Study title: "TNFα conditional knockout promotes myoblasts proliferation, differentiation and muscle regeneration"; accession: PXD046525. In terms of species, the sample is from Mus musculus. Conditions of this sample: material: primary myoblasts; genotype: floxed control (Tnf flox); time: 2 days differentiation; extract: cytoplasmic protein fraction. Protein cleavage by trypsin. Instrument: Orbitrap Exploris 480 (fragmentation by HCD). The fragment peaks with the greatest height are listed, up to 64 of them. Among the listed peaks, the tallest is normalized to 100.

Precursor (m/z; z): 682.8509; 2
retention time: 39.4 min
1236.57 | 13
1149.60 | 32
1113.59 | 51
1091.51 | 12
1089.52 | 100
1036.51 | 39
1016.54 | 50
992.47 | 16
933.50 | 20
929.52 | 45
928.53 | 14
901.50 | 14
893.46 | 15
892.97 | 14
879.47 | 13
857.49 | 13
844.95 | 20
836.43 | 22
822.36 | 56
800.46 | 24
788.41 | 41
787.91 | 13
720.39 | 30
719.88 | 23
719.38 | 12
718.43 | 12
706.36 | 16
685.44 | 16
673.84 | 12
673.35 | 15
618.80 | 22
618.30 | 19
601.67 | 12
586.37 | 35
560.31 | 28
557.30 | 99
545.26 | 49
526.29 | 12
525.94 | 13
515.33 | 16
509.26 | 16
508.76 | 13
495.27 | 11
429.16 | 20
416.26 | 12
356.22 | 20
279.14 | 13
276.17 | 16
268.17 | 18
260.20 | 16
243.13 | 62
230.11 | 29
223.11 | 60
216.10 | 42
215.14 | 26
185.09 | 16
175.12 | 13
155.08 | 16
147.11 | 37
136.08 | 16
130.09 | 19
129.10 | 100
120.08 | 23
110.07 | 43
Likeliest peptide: KFPGLPEEEYR (0.90)
Elemental formula: C63H93N15O19
Calculated mass: 1363.6772 Da
Precursor error: +7.3 ppm
Bond coverage: 5 of 10
Species: Mus musculus
Precursor neutral mass: 1363.687 Da
Ion assignments:
120.08 imm F
136.08 imm Y
175.12 y1
276.17 b2
545.26 y9++
618.80 y10++
673.84 p-H2O++
822.36 y6
992.47 y8
1089.52 y9